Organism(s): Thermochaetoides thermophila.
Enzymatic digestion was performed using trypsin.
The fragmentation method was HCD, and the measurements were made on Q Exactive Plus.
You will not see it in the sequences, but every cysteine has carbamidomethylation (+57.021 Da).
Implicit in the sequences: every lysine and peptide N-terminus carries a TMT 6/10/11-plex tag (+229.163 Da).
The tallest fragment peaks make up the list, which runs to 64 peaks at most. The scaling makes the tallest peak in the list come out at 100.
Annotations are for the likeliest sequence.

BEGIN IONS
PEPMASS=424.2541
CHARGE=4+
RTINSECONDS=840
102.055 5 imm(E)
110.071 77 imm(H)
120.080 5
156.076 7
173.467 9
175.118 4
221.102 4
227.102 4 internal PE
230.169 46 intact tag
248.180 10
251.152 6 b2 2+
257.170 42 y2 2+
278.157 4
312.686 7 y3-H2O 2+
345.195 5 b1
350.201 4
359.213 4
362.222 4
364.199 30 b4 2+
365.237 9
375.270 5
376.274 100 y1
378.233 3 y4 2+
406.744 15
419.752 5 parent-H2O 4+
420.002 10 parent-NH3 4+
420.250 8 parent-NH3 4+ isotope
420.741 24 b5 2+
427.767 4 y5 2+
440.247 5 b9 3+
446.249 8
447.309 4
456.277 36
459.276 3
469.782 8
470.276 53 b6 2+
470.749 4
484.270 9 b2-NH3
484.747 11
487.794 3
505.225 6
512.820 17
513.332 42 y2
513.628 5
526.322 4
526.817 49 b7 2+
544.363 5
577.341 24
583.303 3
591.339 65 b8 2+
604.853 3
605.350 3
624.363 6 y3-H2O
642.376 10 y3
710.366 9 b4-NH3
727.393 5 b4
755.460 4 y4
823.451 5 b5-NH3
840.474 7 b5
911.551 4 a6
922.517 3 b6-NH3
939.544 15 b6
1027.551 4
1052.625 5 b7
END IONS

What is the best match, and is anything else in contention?
DRPEIVLEHK [very high]

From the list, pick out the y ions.
y1, y2, y3, y4 and y5.

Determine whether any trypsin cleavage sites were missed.
None present.